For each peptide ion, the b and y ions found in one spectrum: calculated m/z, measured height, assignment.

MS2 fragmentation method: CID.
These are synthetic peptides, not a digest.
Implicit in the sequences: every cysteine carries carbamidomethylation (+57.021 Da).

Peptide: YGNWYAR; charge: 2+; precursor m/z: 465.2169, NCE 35
175.12, 15 y1
221.09, 31 b2
246.16, 29 y2
298.15, 1 y4++
335.14, 37 b3
355.17, 27 y5++
409.22, 100 y3
521.21, 26 b4
595.30, 77 y4
684.28, 8 b5
709.34, 80 y5
755.31, 7 b6
766.36, 51 y6

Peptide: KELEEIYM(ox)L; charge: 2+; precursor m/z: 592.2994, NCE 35
258.14, 1 b2
279.14, 15 y2
371.23, 6 b3
442.20, 36 y3
453.23, 7 b7++
500.27, 12 b4
526.75, 100 b8++
555.28, 13 y4
629.31, 16 b5
684.33, 7 y5
742.40, 44 b6
813.37, 3 y6
905.46, 31 b7
926.45, 2 y7
1052.50, 15 b8

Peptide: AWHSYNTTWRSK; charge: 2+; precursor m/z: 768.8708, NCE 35
258.12, 1 b2
390.25, 4 y3
395.18, 16 b3
482.21, 6 b4
571.78, 5 y9++
576.33, 20 y4
640.31, 100 y10++
645.28, 4 b5
652.30, 11 b10++
677.37, 9 y5
695.82, 16 b11++
733.35, 12 y11++
759.32, 40 b6
778.42, 7 y6
860.37, 2 b7
892.46, 20 y7
961.42, 2 b8
1055.53, 23 y8
1142.56, 47 y9
1147.50, 2 b9
1279.62, 6 y10
1303.60, 3 b10

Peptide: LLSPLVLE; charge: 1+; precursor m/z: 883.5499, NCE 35
360.21, 2 y3
411.26, 3 b4
524.34, 9 b5
570.35, 82 y5
623.41, 100 b6
657.38, 28 y6
736.50, 66 b7

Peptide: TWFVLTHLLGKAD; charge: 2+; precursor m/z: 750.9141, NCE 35
288.13, 29 b2
333.18, 6 y3
377.22, 1 y7++
390.20, 31 y4
427.74, 2 y8++
435.20, 23 b3
443.23, 4 b7++
484.28, 4 y9++
503.28, 19 y5
534.27, 20 b4
556.32, 3 b9++
584.83, 5 b10++
607.35, 43 y11++
616.37, 22 y6
647.36, 9 b5
648.88, 10 b11++
684.40, 83 b12++
700.39, 15 y12++
854.47, 46 y8
885.46, 10 b7
967.56, 48 y9
998.55, 34 b8
1066.63, 25 y10
1111.63, 100 b9
1168.65, 34 b10
1213.69, 40 y11
1296.75, 3 b11

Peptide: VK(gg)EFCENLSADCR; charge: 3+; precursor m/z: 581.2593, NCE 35
261.11, 1 y4++
304.63, 3 y5++
335.15, 14 y2
342.21, 5 b2
361.17, 3 y6++
389.68, 3 b5++
418.19, 3 y7++
450.18, 21 y3
454.20, 5 b6++
471.26, 4 b3
482.71, 2 y8++
511.22, 22 b7++
521.21, 45 y4
562.73, 4 y9++
567.77, 65 b8++
608.25, 100 y5
611.28, 25 b9++
618.32, 3 b4
636.26, 1 y10++
646.80, 10 b10++
700.78, 3 y11++
704.31, 5 b11++
721.33, 11 y6
778.36, 4 b5
784.33, 1 b12++
835.37, 3 y7
907.40, 4 b6
1021.44, 6 b7

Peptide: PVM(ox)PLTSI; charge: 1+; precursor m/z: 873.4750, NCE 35
320.18, 3 y3
344.16, 42 b3
441.22, 8 b4
530.32, 100 y5
554.30, 36 b5
655.35, 53 b6
677.35, 41 y6
742.38, 51 b7
776.42, 2 y7

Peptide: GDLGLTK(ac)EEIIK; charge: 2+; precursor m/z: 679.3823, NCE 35
260.20, 8 y2
286.14, 4 b3
343.16, 7 b4
373.28, 9 y3
428.72, 2 b8++
451.76, 3 y7++
456.25, 28 b5
502.32, 14 y4
508.31, 4 y8++
536.82, 6 y9++
557.29, 13 b6
593.36, 29 y10++
631.37, 25 y5
650.87, 2 y11++
727.40, 10 b7
801.47, 34 y6
856.44, 7 b8
902.52, 100 y7
985.48, 8 b9
1015.60, 14 y8
1072.62, 28 y9
1098.57, 14 b10
1211.65, 28 b11